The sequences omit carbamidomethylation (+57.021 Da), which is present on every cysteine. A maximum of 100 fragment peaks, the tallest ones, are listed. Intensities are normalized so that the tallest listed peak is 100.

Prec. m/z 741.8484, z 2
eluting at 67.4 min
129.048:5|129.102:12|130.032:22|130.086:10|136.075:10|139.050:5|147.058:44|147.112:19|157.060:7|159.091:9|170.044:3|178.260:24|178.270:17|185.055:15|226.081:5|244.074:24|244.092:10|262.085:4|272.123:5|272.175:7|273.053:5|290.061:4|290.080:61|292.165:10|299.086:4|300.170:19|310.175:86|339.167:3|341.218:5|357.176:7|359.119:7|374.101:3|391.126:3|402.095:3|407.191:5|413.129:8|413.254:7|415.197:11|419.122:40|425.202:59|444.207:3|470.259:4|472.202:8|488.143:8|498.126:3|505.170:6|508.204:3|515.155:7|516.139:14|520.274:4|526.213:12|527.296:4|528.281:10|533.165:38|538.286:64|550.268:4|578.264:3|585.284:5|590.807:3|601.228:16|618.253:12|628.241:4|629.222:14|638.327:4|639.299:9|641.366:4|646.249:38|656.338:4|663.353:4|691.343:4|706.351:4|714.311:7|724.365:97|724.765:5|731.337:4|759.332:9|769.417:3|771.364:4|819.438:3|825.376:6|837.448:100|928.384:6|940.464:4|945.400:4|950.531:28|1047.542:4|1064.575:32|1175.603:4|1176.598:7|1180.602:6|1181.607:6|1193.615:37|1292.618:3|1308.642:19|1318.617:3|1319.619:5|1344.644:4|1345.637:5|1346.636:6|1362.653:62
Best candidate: CEENKEMKSSIK - likely, 75%
Observed mass: 1481.682 Da
Marked peaks: 129.10 (y1-H2O); 130.09 (y1-NH3); 147.11 (y1); 262.09 (a2); 290.08 (b2); 391.13 (a3); 419.12 (b3); 505.17 (a4); 515.16 (b4-H2O); 516.14 (b4-NH3); 533.17 (b4); 950.53 (y8); 1047.54 (y9-NH3); 1064.58 (y9); 1175.60 (y10-H2O); 1176.60 (y10-NH3); 1193.62 (y10)

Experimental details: Experimental condition: organism: Papio (baboon). The sample was digested using trypsin. Fragment spectra were generated by HCD and measured on Orbitrap Fusion Lumos.